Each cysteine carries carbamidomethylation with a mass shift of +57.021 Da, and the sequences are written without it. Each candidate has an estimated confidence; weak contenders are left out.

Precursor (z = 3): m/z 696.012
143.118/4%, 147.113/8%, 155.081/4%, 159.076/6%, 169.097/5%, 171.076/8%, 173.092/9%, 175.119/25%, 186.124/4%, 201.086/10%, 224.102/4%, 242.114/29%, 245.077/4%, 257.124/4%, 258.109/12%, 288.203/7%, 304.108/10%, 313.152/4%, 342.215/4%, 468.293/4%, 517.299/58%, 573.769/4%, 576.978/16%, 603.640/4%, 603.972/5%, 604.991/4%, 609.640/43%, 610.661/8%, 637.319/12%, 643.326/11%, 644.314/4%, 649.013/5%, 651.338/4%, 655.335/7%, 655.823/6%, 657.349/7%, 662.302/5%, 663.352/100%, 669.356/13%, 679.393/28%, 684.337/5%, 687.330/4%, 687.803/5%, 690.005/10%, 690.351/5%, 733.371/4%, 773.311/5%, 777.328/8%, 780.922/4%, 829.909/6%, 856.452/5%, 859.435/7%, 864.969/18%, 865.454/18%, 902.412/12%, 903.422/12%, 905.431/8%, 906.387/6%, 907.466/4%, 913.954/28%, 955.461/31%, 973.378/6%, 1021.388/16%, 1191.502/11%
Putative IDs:
1. ASTPAGSTRGS[Phospho]PTRPNPPVR (80%)
2. ASTPAGS[Phospho]TRGSPTRPNPPVR (5%)
The site of the modification is ambiguous.
Protein: DPYSL3 protein (DPYSL3, A7MBI5)
Organism: Bos taurus
Annotated peaks under the best match: 159.076 b2, 169.097 internal PA, 175.119 y1, 186.124 y3++, 242.114 b3-H2O, 313.152 internal PAGS, 468.293 y4, 517.299 y9++, 609.640 y17+++, 643.326 y18+++, 655.335 b14-H3PO4++, 663.352 p-H3PO4+++, 679.393 y6, 690.005 p-H2O+++, 780.922 y15-H3PO4++, 829.909 y15++, 864.969 y17-H3PO4++, 907.466 b19-H3PO4++, 913.954 y17++, 955.461 b11-H3PO4

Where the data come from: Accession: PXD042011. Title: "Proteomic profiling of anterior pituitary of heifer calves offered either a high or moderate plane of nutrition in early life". Species: Bos taurus. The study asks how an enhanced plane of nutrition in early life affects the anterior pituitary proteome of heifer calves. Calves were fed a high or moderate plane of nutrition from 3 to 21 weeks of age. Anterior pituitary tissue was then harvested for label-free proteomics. Conditions of this sample: material: anterior pituitary; time: 21 weeks of age. Proteins were cut into peptides with trypsin. The peptide ions were fragmented by HCD; the mass spectrometer was Q Exactive HF.